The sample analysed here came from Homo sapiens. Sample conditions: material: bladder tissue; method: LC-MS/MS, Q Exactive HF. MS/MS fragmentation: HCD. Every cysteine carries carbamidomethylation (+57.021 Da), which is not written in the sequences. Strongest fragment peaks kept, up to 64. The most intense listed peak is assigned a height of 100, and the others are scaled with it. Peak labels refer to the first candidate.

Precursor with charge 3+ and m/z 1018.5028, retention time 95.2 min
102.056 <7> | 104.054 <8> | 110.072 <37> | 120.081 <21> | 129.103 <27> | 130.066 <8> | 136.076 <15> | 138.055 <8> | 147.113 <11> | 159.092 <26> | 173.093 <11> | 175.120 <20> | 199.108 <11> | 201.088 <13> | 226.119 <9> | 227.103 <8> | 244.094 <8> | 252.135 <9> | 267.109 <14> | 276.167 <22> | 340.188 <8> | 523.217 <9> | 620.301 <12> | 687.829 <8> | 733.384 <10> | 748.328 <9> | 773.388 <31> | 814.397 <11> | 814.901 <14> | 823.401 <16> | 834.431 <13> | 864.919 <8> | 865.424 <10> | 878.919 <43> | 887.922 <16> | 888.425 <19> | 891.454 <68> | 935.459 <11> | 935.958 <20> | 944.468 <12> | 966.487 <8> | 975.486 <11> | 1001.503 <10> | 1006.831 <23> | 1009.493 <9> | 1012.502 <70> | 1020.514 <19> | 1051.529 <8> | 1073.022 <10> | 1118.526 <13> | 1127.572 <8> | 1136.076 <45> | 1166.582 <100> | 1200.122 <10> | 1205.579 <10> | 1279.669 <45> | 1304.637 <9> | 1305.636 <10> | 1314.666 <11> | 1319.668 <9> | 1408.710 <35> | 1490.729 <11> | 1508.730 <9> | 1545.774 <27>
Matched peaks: 175.120 y_1; 276.167 y_2; 620.301 y_5; 733.384 y_6; 834.431 y_7; 891.454 y_8; 1166.582 y_10; 1279.669 y_11; 1408.710 y_12; 1545.774 y_13; 773.388 y_13 2+; 966.487 y_16 2+; 1136.076 y_19 2+; 1200.122 y_20 2+; 975.486 y_25 3+; 227.103 b_2; 1508.730 b_13; 823.401 b_14 2+; 887.922 b_15 2+; 944.468 b_16 2+; 1001.503 y_9-H2O; 1127.572 y_19-NH3 2+; 523.217 b_5-H2O; 1205.579 b_11-H2O; 1490.729 b_13-H2O; 814.397 b_14-H2O 2+; 878.919 b_15-H2O 2+; 935.459 b_16-H2O 2+; 935.958 b_16-NH3 2+; 1009.493 b_17-NH3 2+; 1073.022 b_18-H2O 2+; 102.056 a_1; 199.108 a_2; 1012.502 parent-H2O 3+; 173.093 int AE-CO; 201.088 int AE; 244.094 int EN; 267.109 int HE; 340.188 int PEL; 110.072 immonium H; 120.081 immonium F; 159.092 immonium W; 814.901 b_14-H2O 2+ isotope; 888.425 b_15 2+ isotope
Peptide candidates:
- EPAENNKPELTWVHEIFQGTLTNETR [99%]
Modifications: none | Formula: C134H205N37O45 | Monoisotopic mass: 3052.4890 Da | Source protein: Ubiquitin carboxyl-terminal hydrolase 46 (USP46, P62068) | Location: 156-181 | Organism: Homo sapiens | Measured neutral mass: 3052.487 Da | Residues the ladder does not order: A3-N6, P8-L10, T11-V13, F17-Q18, T22-E24